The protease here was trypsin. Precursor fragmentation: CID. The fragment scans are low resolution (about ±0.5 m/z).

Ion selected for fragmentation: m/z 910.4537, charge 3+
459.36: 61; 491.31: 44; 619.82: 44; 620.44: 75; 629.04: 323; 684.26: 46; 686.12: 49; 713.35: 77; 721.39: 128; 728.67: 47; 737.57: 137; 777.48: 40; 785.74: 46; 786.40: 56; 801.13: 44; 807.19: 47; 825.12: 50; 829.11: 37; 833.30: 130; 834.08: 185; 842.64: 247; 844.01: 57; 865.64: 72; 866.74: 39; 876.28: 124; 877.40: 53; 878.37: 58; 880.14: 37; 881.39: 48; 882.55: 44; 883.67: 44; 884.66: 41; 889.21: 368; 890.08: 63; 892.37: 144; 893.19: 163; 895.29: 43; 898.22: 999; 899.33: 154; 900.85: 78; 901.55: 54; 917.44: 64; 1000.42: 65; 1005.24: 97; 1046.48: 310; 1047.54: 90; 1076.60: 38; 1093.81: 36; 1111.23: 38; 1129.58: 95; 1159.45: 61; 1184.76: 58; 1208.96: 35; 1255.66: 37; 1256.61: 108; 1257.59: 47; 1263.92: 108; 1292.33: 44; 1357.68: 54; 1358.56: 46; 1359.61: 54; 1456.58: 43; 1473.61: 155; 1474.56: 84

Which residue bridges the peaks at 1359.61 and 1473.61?
The two peaks differ by 114.00; this matches asparagine (N), residue mass 114.04.

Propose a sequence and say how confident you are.
SILQTKDTLEDDNPLEPVTEESAGK, 99%

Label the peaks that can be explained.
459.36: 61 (?); 491.31: 44 (y5); 619.82: 44 (?); 620.44: 75 (?); 629.04: 323 (y12^2); 684.26: 46 (?); 686.12: 49 (?); 713.35: 77 (?); 721.39: 128 (y7); 728.67: 47 (?); 737.57: 137 (b13^2); 777.48: 40 (?); 785.74: 46 (?); 786.40: 56 (b7); 801.13: 44 (y15^2); 807.19: 47 (?); 825.12: 50 (?); 829.11: 37 (?); 833.30: 130 (b15-H2O^2); 834.08: 185 (?); 842.64: 247 (b15^2); 844.01: 57 (?); 865.64: 72 (y16^2); 866.74: 39 (?); 876.28: 124 (?); 877.40: 53 (?); 878.37: 58 (?); 880.14: 37 (?); 881.39: 48 (?); 882.55: 44 (?); 883.67: 44 (?); 884.66: 41 (?); 889.21: 368 (?); 890.08: 63 (?); 892.37: 144 (?); 893.19: 163 (?); 895.29: 43 (?); 898.22: 999 (b16-H2O^2); 899.33: 154 (?); 900.85: 78 (?); 901.55: 54 (?); 917.44: 64 (y9); 1000.42: 65 (b9); 1005.24: 97 (b18^2); 1046.48: 310 (y10); 1047.54: 90 (y10 M+1); 1076.60: 38 (?); 1093.81: 36 (?); 1111.23: 38 (?); 1129.58: 95 (b10); 1159.45: 61 (y11); 1184.76: 58 (b21^2); 1208.96: 35 (?); 1255.66: 37 (?); 1256.61: 108 (y12); 1257.59: 47 (y12 M+1); 1263.92: 108 (b23^2); 1292.33: 44 (b24^2); 1357.68: 54 (?); 1358.56: 46 (?); 1359.61: 54 (b12); 1456.58: 43 (?); 1473.61: 155 (b13); 1474.56: 84 (b13 M+1)

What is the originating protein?
MAGUK p55 subfamily member 2 (CGI_10022462, K1R4J0), residues 311 to 335; it is shared, with other genes numbering 1.

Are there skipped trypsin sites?
1 missed, following K6.

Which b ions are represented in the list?
b7, b9, b10, b12, b13, b15, b18, b21, b23 and b24.

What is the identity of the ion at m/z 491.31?
mz=491.31; ion=y5; description=the last 5 residues (ESAGK), charge 1+